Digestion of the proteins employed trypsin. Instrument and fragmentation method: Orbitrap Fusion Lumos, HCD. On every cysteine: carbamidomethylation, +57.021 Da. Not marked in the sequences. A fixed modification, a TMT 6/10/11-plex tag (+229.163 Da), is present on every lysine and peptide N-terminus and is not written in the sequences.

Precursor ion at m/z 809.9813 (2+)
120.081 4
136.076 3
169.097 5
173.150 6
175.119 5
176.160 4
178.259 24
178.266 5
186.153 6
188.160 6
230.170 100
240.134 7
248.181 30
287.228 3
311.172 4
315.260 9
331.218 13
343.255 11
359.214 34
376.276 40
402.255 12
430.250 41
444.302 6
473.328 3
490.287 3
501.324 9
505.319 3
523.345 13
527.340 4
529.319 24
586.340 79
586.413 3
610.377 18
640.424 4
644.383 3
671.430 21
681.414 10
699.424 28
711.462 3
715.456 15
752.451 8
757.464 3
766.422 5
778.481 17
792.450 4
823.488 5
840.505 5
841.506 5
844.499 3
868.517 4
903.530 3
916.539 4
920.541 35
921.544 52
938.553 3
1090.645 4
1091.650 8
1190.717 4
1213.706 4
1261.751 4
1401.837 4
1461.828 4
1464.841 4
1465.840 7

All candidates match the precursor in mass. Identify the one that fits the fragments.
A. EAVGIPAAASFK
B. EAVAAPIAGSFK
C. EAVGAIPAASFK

A fits best. Match counts for b and y ions: 14 for A, 7 for B and 11 for C.

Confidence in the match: 99%
Marked peaks:
376.276	y1+
523.345	y2+
610.377	y3+
681.414	y4+
752.451	y5+
823.488	y6+
920.541	y7+
1090.645	y9+
359.214	b1+
430.250	b2+
529.319	b3+
586.340	b4+
699.424	b5+
938.553	b8+
331.218	a1+
402.255	a2+
501.324	a3+
671.430	a5+
169.097	internal-PA
240.134	internal-PAA
311.172	internal-PAAA
120.081	Imm-F
230.170	tag ion